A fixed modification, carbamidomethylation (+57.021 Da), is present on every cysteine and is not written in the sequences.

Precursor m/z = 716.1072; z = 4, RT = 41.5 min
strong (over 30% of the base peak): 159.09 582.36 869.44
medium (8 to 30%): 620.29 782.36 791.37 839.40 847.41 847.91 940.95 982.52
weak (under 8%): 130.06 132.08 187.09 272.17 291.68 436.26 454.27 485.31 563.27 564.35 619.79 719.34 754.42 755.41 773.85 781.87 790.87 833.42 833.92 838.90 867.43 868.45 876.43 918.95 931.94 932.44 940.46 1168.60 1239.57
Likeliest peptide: KQHSTN(+0.98)GLSGNNPTSGLWINGDPPLQK
Confidence in the match: moderate
Alternative assignments: KQHSTNGLSGNNPTSGLWIN(+0.98)GDPPLQK (very low); KQ(+0.98)HSTNGLSGNNPTSGLWINGDPPLQK (very low)
Source protein: Ubiquitin carboxyl-terminal hydrolase 38 (USP38, Q8NB14); Position in protein: 948-974; Taxon: Homo sapiens; Measured neutral mass: 2860.400 Da
Peak identities (first sequence):
ion	m/z
b3(3+)	132.08
imm(W)	159.09
y5(2+)	291.68
int PPLQ	436.26
y4	485.31
b11(2+)	563.27
y5	582.36
b12(2+)	620.29
b14(2+)	719.34
y7	754.42
b16-18(2+)	782.36
b16(2+)	791.37
b17-18(2+)	838.90
b17-17(2+)	839.40
b17(2+)	847.91
b8	867.43
y8	868.45
b18-18(2+)	931.94
b18-17(2+)	932.44
b18(2+)	940.95
b12	1239.57

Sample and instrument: Species sampled: Homo sapiens. The peptides come from proteins digested with trypsin. The spectra were recorded with HCD fragmentation.